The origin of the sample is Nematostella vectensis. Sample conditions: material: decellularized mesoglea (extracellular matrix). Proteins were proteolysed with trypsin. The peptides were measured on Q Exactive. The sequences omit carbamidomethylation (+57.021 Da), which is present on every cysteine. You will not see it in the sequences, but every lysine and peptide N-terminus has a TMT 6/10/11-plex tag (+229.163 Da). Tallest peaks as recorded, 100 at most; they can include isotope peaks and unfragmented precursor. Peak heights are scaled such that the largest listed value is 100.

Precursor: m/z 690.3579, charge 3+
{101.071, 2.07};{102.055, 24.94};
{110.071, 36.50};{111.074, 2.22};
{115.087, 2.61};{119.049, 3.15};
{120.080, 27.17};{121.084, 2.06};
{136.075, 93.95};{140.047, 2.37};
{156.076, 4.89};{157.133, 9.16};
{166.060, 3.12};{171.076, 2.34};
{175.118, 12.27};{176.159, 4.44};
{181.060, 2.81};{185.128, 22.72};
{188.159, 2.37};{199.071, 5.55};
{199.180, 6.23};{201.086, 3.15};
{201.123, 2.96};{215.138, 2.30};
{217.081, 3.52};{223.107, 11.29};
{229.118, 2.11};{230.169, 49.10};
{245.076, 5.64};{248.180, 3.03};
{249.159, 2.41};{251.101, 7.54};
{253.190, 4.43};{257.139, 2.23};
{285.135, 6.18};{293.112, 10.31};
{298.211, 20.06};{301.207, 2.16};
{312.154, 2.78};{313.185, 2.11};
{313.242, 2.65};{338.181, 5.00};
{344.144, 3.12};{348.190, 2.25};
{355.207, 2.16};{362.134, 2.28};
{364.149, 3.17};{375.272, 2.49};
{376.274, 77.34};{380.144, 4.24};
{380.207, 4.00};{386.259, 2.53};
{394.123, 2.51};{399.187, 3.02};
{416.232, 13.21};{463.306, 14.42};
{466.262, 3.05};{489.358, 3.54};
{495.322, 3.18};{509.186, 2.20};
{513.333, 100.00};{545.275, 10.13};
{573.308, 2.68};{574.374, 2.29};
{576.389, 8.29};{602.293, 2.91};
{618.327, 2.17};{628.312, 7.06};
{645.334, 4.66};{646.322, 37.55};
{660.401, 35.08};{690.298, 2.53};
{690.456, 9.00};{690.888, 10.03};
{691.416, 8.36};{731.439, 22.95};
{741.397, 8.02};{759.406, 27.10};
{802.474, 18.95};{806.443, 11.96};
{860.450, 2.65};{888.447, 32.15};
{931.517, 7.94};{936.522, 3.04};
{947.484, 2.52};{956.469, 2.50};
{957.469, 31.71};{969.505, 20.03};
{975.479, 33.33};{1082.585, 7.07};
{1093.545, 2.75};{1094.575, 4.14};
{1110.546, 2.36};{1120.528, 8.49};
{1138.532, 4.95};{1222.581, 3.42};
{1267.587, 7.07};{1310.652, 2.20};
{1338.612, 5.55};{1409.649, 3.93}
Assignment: ADETIESYEAAFHK [confident]
Modified residues: only the fixed ones | Formula: C87[13C]8H143N19[15N]2O30 | Calculated mass: 2068.0519 Da | Error: -0.0 ppm | Share of listed intensity explained: 75% | Bonds covered: 13 of 13 | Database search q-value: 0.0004 | Organism: Nematostella vectensis | Measured neutral mass: 2068.052 Da | Order taken from the database: none
Peaks accounted for: y1 at 376.274 | y2 at 513.333 | y3 at 660.401 | y4 at 731.439 | y5 at 802.474 | y6 at 931.517 | y6++ at 466.262 | y7 at 1094.575 | y9 at 1310.652 | b1 at 301.207 | b2 at 416.232 | b3 at 545.275 | b4 at 646.322 | b5 at 759.406 | b6 at 888.447 | b7 at 975.479 | b8 at 1138.532 | b9 at 1267.587 | b10 at 1338.612 | b11 at 1409.649 | y2-H2O at 495.322 | b4-H2O at 628.312 | b5-H2O at 741.397 | b7-H2O at 957.469 | b8-H2O at 1120.528 | a4 at 618.327 | a6 at 860.450 | a7 at 947.484 | a8 at 1110.546 | ES-H2O internal at 199.071 | EA internal at 201.086 | TI internal at 215.138 | ES internal at 217.081 | SY-CO internal at 223.107 | DE internal at 245.076 | SY internal at 251.101 | FH-CO internal at 257.139 | FH internal at 285.135 | YE internal at 293.112 | ESY-H2O internal at 362.134 | YEA internal at 364.149 | ESY internal at 380.144 | ESYE internal at 509.186 | immonium E at 102.055 | immonium H at 110.071 | immonium F at 120.080 | immonium Y at 136.075 | cleaved tag at 230.169 | immonium H isotope at 111.074 | immonium F isotope at 121.084